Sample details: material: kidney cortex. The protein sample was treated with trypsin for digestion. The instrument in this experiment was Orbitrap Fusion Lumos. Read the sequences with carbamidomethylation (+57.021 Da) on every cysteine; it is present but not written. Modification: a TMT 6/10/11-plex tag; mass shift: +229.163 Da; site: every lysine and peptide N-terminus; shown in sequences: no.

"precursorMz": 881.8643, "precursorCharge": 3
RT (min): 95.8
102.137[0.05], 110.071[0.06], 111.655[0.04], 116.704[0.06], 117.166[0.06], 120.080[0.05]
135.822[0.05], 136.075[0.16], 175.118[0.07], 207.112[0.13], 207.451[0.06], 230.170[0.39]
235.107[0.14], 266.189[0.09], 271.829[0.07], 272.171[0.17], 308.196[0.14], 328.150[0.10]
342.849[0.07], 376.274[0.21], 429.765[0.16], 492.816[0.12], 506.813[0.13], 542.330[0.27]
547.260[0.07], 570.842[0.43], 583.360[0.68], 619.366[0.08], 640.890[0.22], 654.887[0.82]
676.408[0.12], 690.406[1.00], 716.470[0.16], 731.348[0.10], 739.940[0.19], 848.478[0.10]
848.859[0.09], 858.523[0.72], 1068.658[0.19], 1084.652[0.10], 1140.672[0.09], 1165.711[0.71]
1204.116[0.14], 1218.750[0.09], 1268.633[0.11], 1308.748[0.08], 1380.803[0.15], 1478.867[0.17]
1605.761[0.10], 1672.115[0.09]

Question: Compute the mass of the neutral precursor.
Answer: Neutral mass = 3 × (m/z − 1.00728) = 2642.571 Da.

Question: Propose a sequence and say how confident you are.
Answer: EKPQAAGPAAVPPLPAGSGLK
P(correct): 0.99

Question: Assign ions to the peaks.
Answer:
376.274,y1
858.523,y7
429.765,y7++
1068.658,y9
1165.711,y10
583.360,y10++
716.470,b2
506.813,b5++
542.330,b6++
1140.672,b7
570.842,b7++
619.366,b8++
654.887,b9++
690.406,b10++
1478.867,b11
739.940,b11++
308.196,int PPL
230.170,intact tag

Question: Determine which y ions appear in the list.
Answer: y1, y7, y9 and y10.

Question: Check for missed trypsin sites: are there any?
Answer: No missed cleavages.

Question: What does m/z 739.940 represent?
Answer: The ion b11++ accounts for m/z 739.940: the first 11 residues (EKPQAAGPAAV), charge 2+.